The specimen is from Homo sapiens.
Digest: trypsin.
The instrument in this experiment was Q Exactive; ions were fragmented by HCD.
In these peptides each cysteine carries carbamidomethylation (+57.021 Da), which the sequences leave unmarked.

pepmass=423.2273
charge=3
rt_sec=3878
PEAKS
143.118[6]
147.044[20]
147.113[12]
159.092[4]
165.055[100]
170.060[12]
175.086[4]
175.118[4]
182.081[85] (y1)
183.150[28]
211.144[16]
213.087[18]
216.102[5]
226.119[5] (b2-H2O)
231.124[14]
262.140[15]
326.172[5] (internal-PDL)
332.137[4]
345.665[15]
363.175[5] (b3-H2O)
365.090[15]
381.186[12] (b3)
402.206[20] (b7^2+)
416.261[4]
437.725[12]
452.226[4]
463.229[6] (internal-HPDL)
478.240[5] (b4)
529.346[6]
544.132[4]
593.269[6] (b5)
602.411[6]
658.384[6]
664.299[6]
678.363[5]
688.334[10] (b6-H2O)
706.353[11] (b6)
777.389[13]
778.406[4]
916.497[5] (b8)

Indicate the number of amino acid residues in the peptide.
Its length is 11 residues.

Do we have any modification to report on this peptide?
No reportable modification.

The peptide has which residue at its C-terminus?
It is tyrosine (Y).

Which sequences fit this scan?
DKHPDLPLAVY
Confidence in the match: 99%

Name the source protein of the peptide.
Delta-aminolevulinic acid dehydratase (ALAD, P13716), residues 266 to 276.

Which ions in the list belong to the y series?
y1.

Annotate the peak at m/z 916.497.
m/z 916.497 is due to b8, that is, the first 8 residues (DKHPDLPL), charge 1+.